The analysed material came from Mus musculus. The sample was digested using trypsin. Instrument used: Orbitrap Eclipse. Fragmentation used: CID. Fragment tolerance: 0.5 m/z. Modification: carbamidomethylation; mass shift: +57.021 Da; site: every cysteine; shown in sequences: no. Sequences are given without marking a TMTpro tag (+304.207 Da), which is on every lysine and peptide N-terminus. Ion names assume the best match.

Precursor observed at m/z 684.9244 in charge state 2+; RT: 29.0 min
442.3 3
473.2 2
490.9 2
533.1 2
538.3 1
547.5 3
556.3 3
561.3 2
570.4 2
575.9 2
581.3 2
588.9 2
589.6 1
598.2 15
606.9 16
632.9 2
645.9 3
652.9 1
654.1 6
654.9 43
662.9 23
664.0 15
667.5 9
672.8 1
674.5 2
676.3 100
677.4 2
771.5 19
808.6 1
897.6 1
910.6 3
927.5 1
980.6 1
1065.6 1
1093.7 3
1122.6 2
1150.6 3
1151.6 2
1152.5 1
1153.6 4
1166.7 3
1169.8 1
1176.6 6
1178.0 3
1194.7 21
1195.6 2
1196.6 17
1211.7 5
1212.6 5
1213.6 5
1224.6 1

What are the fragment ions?
- p-H2O++, 676.3
- b8+, 1194.7
- y7+, 771.5
- b2+, 598.2
- a3+, 667.5
- b8-H2O+, 1176.6
- b1+, 442.3
- a8+, 1166.7
- y8-NH3+, 910.6
- b7+, 1093.7
- b8+ 13C, 1195.6
- y5+, 561.3
- y4-NH3+, 473.2
- b2-NH3+, 581.3
- b4+, 808.6

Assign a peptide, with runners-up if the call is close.
HRPLATITR, 99%

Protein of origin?
Grifin (Grifin, Q9D1U0), residues 110 to 118.

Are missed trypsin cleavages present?
Zero missed sites.

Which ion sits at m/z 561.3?
m/z 561.3 represents y5+, namely the last 5 residues (ATITR), charge 1+.

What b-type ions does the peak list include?
b1, b2, b4, b7 and b8.